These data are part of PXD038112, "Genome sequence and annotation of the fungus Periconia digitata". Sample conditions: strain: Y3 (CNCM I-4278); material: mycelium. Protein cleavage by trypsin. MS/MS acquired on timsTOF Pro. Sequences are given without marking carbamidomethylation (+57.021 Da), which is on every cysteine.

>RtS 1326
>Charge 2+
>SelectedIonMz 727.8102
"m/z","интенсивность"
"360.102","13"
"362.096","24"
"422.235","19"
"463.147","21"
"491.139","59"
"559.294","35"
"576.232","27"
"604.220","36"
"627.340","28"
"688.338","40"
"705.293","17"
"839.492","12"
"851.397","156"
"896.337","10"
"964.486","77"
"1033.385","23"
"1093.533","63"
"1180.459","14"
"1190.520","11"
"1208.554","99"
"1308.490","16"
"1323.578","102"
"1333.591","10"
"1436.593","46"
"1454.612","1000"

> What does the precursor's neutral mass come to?
1453.606 Da; that is (m/z − 1.00728) times 2.

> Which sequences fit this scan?
* MDDEIYEHFQK | 99%

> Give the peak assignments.
precursor = 1454.612, y6 = 851.397, y10 = 1323.578, y9 = 1208.554, y7 = 964.486, y8 = 1093.533, b4 = 491.139, y5 = 688.338, b5 = 604.220, y4 = 559.294, a5 = 576.232, b3 = 362.096, b8 = 1033.385, a4 = 463.147, y3 = 422.235, b10 = 1308.490, b9 = 1180.459, internal-DDE = 360.102, y9-H2O = 1190.520, b7 = 896.337

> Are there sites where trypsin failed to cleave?
None.

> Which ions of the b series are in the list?
b3, b4, b5, b7, b8, b9 and b10.

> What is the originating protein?
Protein PBDC1 homolog (PDIGIT_LOCUS9176, A0A9W4UJL7), residues 53 to 63.